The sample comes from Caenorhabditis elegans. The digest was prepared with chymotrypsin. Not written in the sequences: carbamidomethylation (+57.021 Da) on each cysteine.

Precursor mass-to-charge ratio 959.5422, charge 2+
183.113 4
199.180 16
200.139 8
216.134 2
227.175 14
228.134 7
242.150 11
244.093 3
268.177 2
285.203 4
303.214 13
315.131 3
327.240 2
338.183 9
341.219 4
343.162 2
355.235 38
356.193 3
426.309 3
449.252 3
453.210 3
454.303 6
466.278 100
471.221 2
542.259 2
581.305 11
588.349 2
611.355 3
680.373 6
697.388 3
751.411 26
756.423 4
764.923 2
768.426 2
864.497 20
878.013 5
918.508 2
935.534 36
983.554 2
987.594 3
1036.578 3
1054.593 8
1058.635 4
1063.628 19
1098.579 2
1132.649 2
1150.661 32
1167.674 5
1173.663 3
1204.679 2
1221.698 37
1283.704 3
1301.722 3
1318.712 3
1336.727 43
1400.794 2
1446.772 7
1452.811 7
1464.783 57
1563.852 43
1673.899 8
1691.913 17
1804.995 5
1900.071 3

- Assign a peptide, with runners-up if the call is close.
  {"LLQVQDASKAIAVDKRY": "99%"}

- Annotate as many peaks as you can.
  199.18 -> a2; 200.14 -> internal KA; 216.13 -> internal SK; 227.18 -> b2; 228.13 -> internal QV; 242.15 -> internal LQ; 244.09 -> internal QD; 285.20 -> internal KR; 315.13 -> internal QDA; 327.24 -> a3; 338.18 -> y2; 341.22 -> internal LQV; 343.16 -> internal VQD; 355.24 -> b3; 356.19 -> internal QVQ; 426.31 -> a4; 449.25 -> y3-NH3; 454.30 -> b4; 466.28 -> y3; 471.22 -> internal QVQD; 581.31 -> y4; 611.36 -> y11++; 680.37 -> y5; 697.39 -> b6; 751.41 -> y6; 768.43 -> b7; 864.50 -> y7; 918.51 -> y8-NH3; 935.53 -> y8; 983.55 -> b9; 1036.58 -> b10-H2O; 1054.59 -> b10; 1063.63 -> y9; 1132.65 -> y10-H2O; 1150.66 -> y10; 1167.67 -> b11; 1204.68 -> y11-NH3; 1221.70 -> y11; 1318.71 -> y12-H2O; 1336.73 -> y12; 1446.77 -> y13-H2O; 1452.81 -> b14; 1464.78 -> y13; 1563.85 -> y14; 1673.90 -> y15-H2O; 1691.91 -> y15; 1805.00 -> y16

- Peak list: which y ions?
  y2, y3, y4, y5, y6, y7, y8, y9, y10, y11, y12, y13, y14, y15 and y16.

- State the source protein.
  ADP/ATP translocase (Q17407), residues 39 to 55 (not unique: other genes encoding it, 1).

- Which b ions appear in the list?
  b2, b3, b4, b6, b7, b9, b10, b11 and b14.

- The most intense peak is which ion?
  m/z 466.278: y3, the last 3 residues (KRY), charge 1+.